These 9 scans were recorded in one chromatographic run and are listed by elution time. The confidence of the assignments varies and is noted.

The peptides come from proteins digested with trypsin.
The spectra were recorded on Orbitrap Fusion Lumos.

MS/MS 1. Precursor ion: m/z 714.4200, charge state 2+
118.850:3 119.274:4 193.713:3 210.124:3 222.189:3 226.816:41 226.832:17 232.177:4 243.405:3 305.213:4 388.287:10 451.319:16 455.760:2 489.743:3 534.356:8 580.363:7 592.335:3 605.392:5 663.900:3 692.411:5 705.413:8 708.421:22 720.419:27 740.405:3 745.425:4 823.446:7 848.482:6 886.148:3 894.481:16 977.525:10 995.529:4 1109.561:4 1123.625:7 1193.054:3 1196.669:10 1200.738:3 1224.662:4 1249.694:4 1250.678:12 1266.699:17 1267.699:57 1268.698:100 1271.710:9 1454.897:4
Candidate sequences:
#1 TK(+304.21)ADQEK(+304.21) 0.99
Matched intensity: 28%
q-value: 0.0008
Identified fragments:
118.850 3 ?
119.274 4 ?
193.713 3 ?
210.124 3 ?
222.189 3 ?
226.816 41 ?
226.832 17 ?
232.177 4 ?
243.405 3 ?
305.213 4 intact tag
388.287 10 ?
451.319 16 y1
455.760 2 ?
489.743 3 ?
534.356 8 b2
580.363 7 y2
592.335 3 ?
605.392 5 b3
663.900 3 y6 2+
692.411 5 ?
705.413 8 precursor-H2O 2+
708.421 22 y3
720.419 27 b4
740.405 3 ?
745.425 4 ?
823.446 7 y4
848.482 6 b5
886.148 3 ?
894.481 16 y5
977.525 10 b6
995.529 4 ?
1109.561 4 ?
1123.625 7 ?
1193.054 3 ?
1196.669 10 ?
1200.738 3 ?
1224.662 4 ?
1249.694 4 ?
1250.678 12 ?
1266.699 17 ?
1267.699 57 ?
1268.698 100 ?
1271.710 9 ?
1454.897 4 ?

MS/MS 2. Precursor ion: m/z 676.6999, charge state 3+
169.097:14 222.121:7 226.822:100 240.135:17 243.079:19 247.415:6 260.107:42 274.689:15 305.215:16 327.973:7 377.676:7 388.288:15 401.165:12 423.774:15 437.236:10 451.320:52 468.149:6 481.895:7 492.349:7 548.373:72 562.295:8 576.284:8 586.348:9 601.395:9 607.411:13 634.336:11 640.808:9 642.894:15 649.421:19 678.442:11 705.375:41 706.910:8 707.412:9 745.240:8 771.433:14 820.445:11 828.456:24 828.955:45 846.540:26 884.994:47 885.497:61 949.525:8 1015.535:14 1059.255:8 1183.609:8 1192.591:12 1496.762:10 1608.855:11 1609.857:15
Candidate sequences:
#1 MQLNEELRHEVTPK(+304.21) 0.99
Matched intensity: 49%
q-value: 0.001
Identified fragments:
169.097 14 ?
222.121 7 ?
226.822 100 ?
240.135 17 ?
243.079 19 b2-NH3
247.415 6 ?
260.107 42 b2
274.689 15 y2 2+
305.215 16 intact tag
327.973 7 ?
377.676 7 ?
388.288 15 ?
401.165 12 ?
423.774 15 ?
437.236 10 ?
451.320 52 y1
468.149 6 ?
481.895 7 ?
492.349 7 ?
548.373 72 y2
562.295 8 ?
576.284 8 b9 2+
586.348 9 ?
601.395 9 ?
607.411 13 ?
634.336 11 ?
640.808 9 b10 2+
642.894 15 ?
649.421 19 y3
678.442 11 ?
705.375 41 ?
706.910 8 y9 2+
707.412 9 y9 2+ 13C
745.240 8 ?
771.433 14 y10 2+
820.445 11 ?
828.456 24 y11 2+
828.955 45 y11 2+ 13C
846.540 26 ?
884.994 47 y12 2+
885.497 61 y12 2+ 13C
949.525 8 ?
1015.535 14 ?
1059.255 8 ?
1183.609 8 ?
1192.591 12 ?
1496.762 10 ?
1608.855 11 ?
1609.857 15 ?

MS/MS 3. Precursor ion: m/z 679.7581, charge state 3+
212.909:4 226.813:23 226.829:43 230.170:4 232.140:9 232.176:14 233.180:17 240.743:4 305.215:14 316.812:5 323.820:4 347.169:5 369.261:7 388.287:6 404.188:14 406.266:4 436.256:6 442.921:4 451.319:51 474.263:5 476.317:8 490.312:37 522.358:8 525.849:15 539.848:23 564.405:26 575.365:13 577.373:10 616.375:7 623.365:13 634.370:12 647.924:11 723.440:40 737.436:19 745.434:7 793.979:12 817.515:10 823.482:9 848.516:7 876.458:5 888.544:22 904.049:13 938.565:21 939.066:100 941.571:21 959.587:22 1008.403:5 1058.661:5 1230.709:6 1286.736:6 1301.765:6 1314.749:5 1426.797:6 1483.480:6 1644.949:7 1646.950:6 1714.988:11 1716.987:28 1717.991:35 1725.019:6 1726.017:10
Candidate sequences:
#1 (+304.21)-K(+304.21)AGNVAAD(-18.01)GVIK(+304.21) 0.85
Matched intensity: 32%
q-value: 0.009
Identified fragments:
212.909 4 ?
226.813 23 ?
226.829 43 ?
230.170 4 ?
232.140 9 ?
232.176 14 ?
233.180 17 ?
240.743 4 ?
305.215 14 intact tag
316.812 5 ?
323.820 4 ?
347.169 5 ?
369.261 7 b1 2+
388.287 6 ?
404.188 14 ?
406.266 4 ?
436.256 6 ?
442.921 4 ?
451.319 51 y1
474.263 5 ?
476.317 8 ?
490.312 37 b4 2+
522.358 8 ?
525.849 15 ?
539.848 23 b5 2+
564.405 26 y2
575.365 13 b6 2+
577.373 10 ?
616.375 7 ?
623.365 13 ?
634.370 12 ?
647.924 11 ?
723.440 40 ?
737.436 19 b10 2+
745.434 7 ?
793.979 12 b11 2+
817.515 10 y5
823.482 9 ?
848.516 7 ?
876.458 5 ?
888.544 22 y6
904.049 13 ?
938.565 21 ?
939.066 100 ?
941.571 21 y7-H2O
959.587 22 y7
1008.403 5 ?
1058.661 5 y8
1230.709 6 ?
1286.736 6 ?
1301.765 6 ?
1314.749 5 ?
1426.797 6 ?
1483.480 6 ?
1644.949 7 ?
1646.950 6 ?
1714.988 11 ?
1716.987 28 ?
1717.991 35 ?
1725.019 6 ?
1726.017 10 ?

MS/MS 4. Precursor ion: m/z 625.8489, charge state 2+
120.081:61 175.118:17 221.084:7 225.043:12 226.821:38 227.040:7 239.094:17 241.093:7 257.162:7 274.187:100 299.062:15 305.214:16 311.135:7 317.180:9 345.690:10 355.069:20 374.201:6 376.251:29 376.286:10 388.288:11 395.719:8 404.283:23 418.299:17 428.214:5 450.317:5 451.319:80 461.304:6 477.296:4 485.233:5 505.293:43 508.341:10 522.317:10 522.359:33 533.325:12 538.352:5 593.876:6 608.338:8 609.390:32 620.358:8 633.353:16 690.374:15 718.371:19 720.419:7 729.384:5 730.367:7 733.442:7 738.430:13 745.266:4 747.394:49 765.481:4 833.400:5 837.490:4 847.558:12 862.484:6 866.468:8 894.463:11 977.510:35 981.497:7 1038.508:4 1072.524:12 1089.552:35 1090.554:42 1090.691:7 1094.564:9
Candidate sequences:
#1 (+304.21)-LN(+0.98)SLEDVR 0.99
Matched intensity: 23%
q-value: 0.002
Identified fragments:
120.081 61 ?
175.118 17 y1
221.084 7 ?
225.043 12 ?
226.821 38 ?
227.040 7 ?
239.094 17 ?
241.093 7 ?
257.162 7 y2-NH3
274.187 100 y2
299.062 15 ?
305.214 16 intact tag
311.135 7 ?
317.180 9 ?
345.690 10 ?
355.069 20 ?
374.201 6 ?
376.251 29 ?
376.286 10 ?
388.288 11 ?
395.719 8 ?
404.283 23 ?
418.299 17 b1
428.214 5 ?
450.317 5 ?
451.319 80 ?
461.304 6 ?
477.296 4 ?
485.233 5 ?
505.293 43 ?
508.341 10 ?
522.317 10 ?
522.359 33 ?
533.325 12 b2
538.352 5 ?
593.876 6 ?
608.338 8 ?
609.390 32 ?
620.358 8 b3
633.353 16 ?
690.374 15 ?
718.371 19 y6
720.419 7 ?
729.384 5 ?
730.367 7 ?
733.442 7 b4
738.430 13 ?
745.266 4 ?
747.394 49 ?
765.481 4 ?
833.400 5 y7
837.490 4 ?
847.558 12 ?
862.484 6 b5
866.468 8 ?
894.463 11 ?
977.510 35 b6
981.497 7 ?
1038.508 4 ?
1072.524 12 ?
1089.552 35 ?
1090.554 42 ?
1090.691 7 ?
1094.564 9 ?

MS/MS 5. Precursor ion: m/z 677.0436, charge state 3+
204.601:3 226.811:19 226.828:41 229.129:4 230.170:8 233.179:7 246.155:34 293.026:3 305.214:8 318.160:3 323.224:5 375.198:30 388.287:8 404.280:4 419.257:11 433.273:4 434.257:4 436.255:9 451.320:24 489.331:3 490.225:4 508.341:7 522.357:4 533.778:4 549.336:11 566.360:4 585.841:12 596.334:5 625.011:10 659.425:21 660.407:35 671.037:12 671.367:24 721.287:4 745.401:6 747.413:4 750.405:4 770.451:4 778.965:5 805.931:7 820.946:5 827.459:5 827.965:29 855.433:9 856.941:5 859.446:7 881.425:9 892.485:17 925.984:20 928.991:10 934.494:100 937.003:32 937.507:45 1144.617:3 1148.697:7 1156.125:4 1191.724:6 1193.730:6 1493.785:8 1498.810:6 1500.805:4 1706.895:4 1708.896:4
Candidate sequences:
#1 (+304.21)-NPEVDK(+304.21)LIDEAR with a sodium ion in place of a proton (+21.982 Da); the site is not settled 0.40
Identified fragments:
204.601 3 ?
226.811 19 ?
226.828 41 ?
229.129 4 y2-NH3
230.170 8 ?
233.179 7 ?
246.155 34 y2
293.026 3 ?
305.214 8 intact tag
318.160 3 ?
323.224 5 ?
375.198 30 y3
388.287 8 ?
404.280 4 ?
419.257 11 b1
433.273 4 ?
434.257 4 ?
436.255 9 ?
451.320 24 ?
489.331 3 ?
490.225 4 y4
508.341 7 ?
522.357 4 ?
533.778 4 ?
549.336 11 ?
566.360 4 ?
585.841 12 ?
596.334 5 ?
625.011 10 ?
659.425 21 ?
660.407 35 ?
671.037 12 precursor-H2O 3+
671.367 24 precursor-NH3 3+
721.287 4 ?
745.401 6 ?
747.413 4 ?
750.405 4 ?
770.451 4 b8 2+
778.965 5 ?
805.931 7 y11 2+
820.946 5 ?
827.459 5 ?
827.965 29 b9 2+
855.433 9 ?
856.941 5 ?
859.446 7 ?
881.425 9 b5
892.485 17 b10 2+
925.984 20 ?
928.991 10 ?
934.494 100 ?
937.003 32 ?
937.507 45 ?
1144.617 3 ?
1148.697 7 y7
1156.125 4 ?
1191.724 6 ?
1193.730 6 ?
1493.785 8 ?
1498.810 6 ?
1500.805 4 ?
1706.895 4 ?
1708.896 4 ?

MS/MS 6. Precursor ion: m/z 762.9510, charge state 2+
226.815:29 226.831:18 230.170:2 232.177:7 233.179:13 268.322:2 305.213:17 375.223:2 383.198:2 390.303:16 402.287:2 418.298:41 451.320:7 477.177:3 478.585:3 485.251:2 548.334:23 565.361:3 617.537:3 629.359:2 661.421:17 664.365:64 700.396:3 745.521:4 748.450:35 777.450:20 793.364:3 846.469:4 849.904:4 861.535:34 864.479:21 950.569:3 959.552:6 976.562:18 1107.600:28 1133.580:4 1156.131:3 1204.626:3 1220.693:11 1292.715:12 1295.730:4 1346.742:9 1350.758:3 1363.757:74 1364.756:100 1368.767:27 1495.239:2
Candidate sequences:
#1 (+304.21)-LMDLSIN(-17.03)K(+304.21) 0.75
Identified fragments:
226.815 29 ?
226.831 18 ?
230.170 2 ?
232.177 7 ?
233.179 13 ?
268.322 2 ?
305.213 17 intact tag
375.223 2 ?
383.198 2 ?
390.303 16 a1
402.287 2 ?
418.298 41 b1
451.320 7 y1
477.177 3 ?
478.585 3 ?
485.251 2 ?
548.334 23 y2
565.361 3 ?
617.537 3 ?
629.359 2 ?
661.421 17 y3
664.365 64 b3
700.396 3 ?
745.521 4 ?
748.450 35 y4
777.450 20 b4
793.364 3 ?
846.469 4 b5-H2O
849.904 4 ?
861.535 34 y5
864.479 21 b5
950.569 3 ?
959.552 6 b6-H2O
976.562 18 y6
1107.600 28 y7
1133.580 4 ?
1156.131 3 ?
1204.626 3 ?
1220.693 11 ?
1292.715 12 ?
1295.730 4 ?
1346.742 9 ?
1350.758 3 ?
1363.757 74 ?
1364.756 100 ?
1368.767 27 ?
1495.239 2 ?

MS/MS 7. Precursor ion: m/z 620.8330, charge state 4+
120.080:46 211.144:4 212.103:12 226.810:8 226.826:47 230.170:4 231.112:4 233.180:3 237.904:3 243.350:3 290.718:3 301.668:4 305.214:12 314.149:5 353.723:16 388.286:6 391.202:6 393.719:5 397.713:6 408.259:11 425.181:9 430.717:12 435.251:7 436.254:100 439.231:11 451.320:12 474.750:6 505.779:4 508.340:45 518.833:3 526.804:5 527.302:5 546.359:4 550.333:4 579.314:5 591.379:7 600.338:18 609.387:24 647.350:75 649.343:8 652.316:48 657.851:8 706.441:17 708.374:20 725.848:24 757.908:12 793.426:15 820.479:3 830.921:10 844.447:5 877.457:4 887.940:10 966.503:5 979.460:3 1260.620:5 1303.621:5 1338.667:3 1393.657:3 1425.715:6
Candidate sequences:
#1 (+304.21)-MPNFTAVTDFPLNPTGK(+304.21) and a sodium ion in place of a proton (+21.982 Da), position not fixed by the fragments 0.90
Taxon: Bdellovibrio bacteriovorus
Identified fragments:
120.080 46 imm(F)
211.144 4 int. PL
212.103 12 int. PN
226.810 8 ?
226.826 47 ?
230.170 4 ?
231.112 4 ?
233.180 3 ?
237.904 3 ?
243.350 3 ?
290.718 3 ?
301.668 4 ?
305.214 12 intact tag
314.149 5 ?
353.723 16 y4 2+
388.286 6 ?
391.202 6 ?
393.719 5 ?
397.713 6 ?
408.259 11 a1
425.181 9 ?
430.717 12 ?
435.251 7 ?
436.254 100 b1
439.231 11 ?
451.320 12 y1
474.750 6 ?
505.779 4 ?
508.340 45 y2
518.833 3 ?
526.804 5 ?
527.302 5 ?
546.359 4 ?
550.333 4 ?
579.314 5 ?
591.379 7 y3-H2O
600.338 18 ?
609.387 24 y3
647.350 75 b3
649.343 8 y9-NH3 2+
652.316 48 ?
657.851 8 y9 2+
706.441 17 y4
708.374 20 y10 2+
725.848 24 ?
757.908 12 y11 2+
793.426 15 y12 2+
820.479 3 y5
830.921 10 ?
844.447 5 ?
877.457 4 b5-H2O
887.940 10 ?
966.503 5 b6
979.460 3 ?
1260.620 5 ?
1303.621 5 b9
1338.667 3 ?
1393.657 3 ?
1425.715 6 ?

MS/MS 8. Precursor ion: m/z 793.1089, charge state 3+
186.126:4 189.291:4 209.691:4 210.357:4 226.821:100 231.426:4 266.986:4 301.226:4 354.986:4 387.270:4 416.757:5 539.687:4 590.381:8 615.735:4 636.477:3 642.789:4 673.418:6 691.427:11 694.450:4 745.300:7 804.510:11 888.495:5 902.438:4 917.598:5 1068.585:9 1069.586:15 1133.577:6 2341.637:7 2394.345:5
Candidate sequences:
#1 (+304.21)-TLATLLN(+0.98)GGVPM(+15.99)LAAMDIVR 0.85
Matched intensity: 23%
Taxon: Bdellovibrio bacteriovorus
Identified fragments:
186.126 4 ?
189.291 4 ?
209.691 4 ?
210.357 4 ?
226.821 100 ?
231.426 4 ?
266.986 4 ?
301.226 4 ?
354.986 4 ?
387.270 4 y3
416.757 5 ?
539.687 4 ?
590.381 8 b3
615.735 4 ?
636.477 3 ?
642.789 4 ?
673.418 6 b4-H2O
691.427 11 b4
694.450 4 ?
745.300 7 ?
804.510 11 b5
888.495 5 y8
902.438 4 ?
917.598 5 b6
1068.585 9 y10-CH4SO
1069.586 15 ?
1133.577 6 ?
2341.637 7 ?
2394.345 5 ?

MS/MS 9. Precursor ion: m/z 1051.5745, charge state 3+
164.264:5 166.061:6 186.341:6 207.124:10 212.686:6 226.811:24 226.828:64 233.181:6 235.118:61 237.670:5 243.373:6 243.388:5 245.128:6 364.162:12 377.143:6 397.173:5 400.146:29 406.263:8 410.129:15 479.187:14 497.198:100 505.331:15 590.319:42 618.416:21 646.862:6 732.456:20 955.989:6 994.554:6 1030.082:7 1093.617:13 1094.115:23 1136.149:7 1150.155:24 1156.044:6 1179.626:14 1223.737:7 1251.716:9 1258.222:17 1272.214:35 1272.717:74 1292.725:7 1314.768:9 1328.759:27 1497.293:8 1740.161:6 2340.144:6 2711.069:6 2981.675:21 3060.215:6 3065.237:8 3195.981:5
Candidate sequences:
#1 (+304.21)-TVINFDNAIIAAGSRPIQLPFIPHED 0.90
Matched intensity: 52%
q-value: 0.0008
Identified fragments:
164.264 5 ?
166.061 6 ?
186.341 6 ?
207.124 10 ?
212.686 6 ?
226.811 24 ?
226.828 64 ?
233.181 6 ?
235.118 61 ?
237.670 5 ?
243.373 6 ?
243.388 5 ?
245.128 6 ?
364.162 12 int. PHE
377.143 6 int. NFD
397.173 5 ?
400.146 29 y3
406.263 8 b1
410.129 15 ?
479.187 14 y4-H2O
497.198 100 y4
505.331 15 b2
590.319 42 ?
618.416 21 b3
646.862 6 ?
732.456 20 b4
955.989 6 ?
994.554 6 b6
1030.082 7 ?
1093.617 13 b18 2+
1094.115 23 b18 2+ 13C
1136.149 7 ?
1150.155 24 b19 2+
1156.044 6 ?
1179.626 14 b8
1223.737 7 ?
1251.716 9 ?
1258.222 17 ?
1272.214 35 b21 2+
1272.717 74 b21 2+ 13C
1292.725 7 b9
1314.768 9 ?
1328.759 27 b22 2+
1497.293 8 ?
1740.161 6 ?
2340.144 6 ?
2711.069 6 ?
2981.675 21 ?
3060.215 6 ?
3065.237 8 ?
3195.981 5 ?